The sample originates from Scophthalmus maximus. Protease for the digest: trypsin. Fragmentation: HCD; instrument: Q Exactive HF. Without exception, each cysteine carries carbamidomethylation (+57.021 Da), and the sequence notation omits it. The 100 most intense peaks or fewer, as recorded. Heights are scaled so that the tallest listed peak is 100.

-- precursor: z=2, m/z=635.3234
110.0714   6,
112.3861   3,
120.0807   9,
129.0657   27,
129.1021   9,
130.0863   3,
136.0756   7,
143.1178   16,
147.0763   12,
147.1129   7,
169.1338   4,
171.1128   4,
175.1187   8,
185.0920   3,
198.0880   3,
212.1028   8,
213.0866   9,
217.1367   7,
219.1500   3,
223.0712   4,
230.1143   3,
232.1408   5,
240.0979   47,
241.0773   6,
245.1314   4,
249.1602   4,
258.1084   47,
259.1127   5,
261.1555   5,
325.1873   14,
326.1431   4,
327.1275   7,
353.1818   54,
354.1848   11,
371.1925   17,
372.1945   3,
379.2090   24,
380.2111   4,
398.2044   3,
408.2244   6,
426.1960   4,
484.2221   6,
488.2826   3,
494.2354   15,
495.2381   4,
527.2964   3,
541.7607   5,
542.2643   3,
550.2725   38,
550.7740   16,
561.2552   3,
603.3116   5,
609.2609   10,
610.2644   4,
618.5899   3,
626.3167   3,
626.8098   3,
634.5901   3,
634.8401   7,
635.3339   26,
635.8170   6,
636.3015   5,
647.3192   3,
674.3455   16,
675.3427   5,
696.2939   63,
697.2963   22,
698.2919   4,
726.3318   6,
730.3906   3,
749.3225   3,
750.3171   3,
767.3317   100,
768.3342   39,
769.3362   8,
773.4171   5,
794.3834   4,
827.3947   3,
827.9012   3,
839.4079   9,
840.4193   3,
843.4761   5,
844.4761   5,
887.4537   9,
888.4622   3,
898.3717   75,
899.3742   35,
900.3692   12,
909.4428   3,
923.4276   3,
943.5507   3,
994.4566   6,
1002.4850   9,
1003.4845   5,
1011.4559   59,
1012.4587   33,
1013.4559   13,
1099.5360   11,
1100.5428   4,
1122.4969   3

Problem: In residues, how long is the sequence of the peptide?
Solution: The peptide has 12 residues.

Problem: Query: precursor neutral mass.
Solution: 1268.632 Da; that is (m/z − 1.00728) times 2.

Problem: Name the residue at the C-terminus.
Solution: Lysine, K.

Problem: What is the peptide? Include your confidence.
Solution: GLPDNVADNLNK
Probability: 99%

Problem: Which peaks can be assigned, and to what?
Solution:
550.2725	y10^2
143.1178	a2
674.3455	y6
550.7740	y10^2 iso1
1099.5360	y10
129.1021	y1-H2O
1002.4850	y9
887.4537	y8
147.1129	y1
261.1555	y2
541.7607	y10-NH3^2
773.4171	y7
675.3427	y6 iso1
1003.4845	y9 iso1
603.3116	y5
171.1128	b2
1100.5428	y10 iso1
626.3167	prec-H2O^2
130.0863	y1-NH3
626.8098	prec-NH3^2
888.4622	y8 iso1
542.2643	y10-NH3^2 iso1
488.2826	y4

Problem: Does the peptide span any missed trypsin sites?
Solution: None were missed.

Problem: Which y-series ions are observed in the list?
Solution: y1, y2, y4, y5, y6, y7, y8, y9 and y10.